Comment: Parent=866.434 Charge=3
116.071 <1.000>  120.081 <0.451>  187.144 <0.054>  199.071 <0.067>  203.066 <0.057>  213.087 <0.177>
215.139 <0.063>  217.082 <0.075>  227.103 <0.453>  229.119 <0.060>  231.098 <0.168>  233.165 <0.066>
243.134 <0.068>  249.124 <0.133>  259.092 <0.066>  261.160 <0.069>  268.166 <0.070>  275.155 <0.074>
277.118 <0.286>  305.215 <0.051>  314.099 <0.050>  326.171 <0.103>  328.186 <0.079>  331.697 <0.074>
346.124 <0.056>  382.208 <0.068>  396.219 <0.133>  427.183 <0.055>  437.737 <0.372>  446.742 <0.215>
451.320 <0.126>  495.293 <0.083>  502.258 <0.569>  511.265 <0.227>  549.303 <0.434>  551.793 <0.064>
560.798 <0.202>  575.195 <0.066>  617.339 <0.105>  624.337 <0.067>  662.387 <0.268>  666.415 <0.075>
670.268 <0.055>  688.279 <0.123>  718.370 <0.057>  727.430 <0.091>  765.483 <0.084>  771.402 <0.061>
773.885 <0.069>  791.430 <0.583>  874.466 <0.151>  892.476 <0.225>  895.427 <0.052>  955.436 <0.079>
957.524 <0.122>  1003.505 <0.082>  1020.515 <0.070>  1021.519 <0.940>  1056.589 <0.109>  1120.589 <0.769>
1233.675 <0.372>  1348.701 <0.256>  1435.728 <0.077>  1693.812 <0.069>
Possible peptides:
1. [TMTpro]-PM[Oxidation]LETEVLDSEEGGLATIFEP (0.98)
Modifications: a TMTpro tag on the N-terminus and oxidation on M2 | Chemical formula: C108[13C]7H182N22[15N]2O41S | Intensity explained: 70% | Bonds covered: 11 of 20 | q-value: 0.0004 | Source protein: Exportin-5 (Xpo5, Q924C1) | Residues: 1184-1204 | Taxon: Mus musculus | Neutral mass: 2596.280 Da | Stretches of unproven order: P1-M2, G13-E20
Assignments: y1 = 116.071, b6 = 1021.519, b7 = 1120.589, b4 = 791.430, y2-18 = 227.103, imm(F) = 120.081, b2 = 549.303, b8 = 1233.675, int. FE = 277.118, b3 = 662.387, b9 = 1348.701, b5 = 892.476, int. ET-18 = 213.087, int. ET = 231.098, b5-18 = 874.466, int. FE-28 = 249.124, b6-64 = 957.524, b7-64 = 1056.589, b4-64 = 727.430, b6-18 = 1003.505, int. VLD = 328.186, b10 = 1435.728, int. SE = 217.082, int. IF = 261.160, b12 = 1693.812, int. LE = 243.134, int. SE-18 = 199.071, int. EE = 259.092, int. IF-28 = 233.165, int. TI = 215.139, int. EV = 229.119, int. DS = 203.066, int. SEE = 346.124, int. TI-28 = 187.144, whole tag = 305.215

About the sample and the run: The sample originates from Mus musculus. The peptides come from proteins digested with trypsin. Fragmentation used: HCD.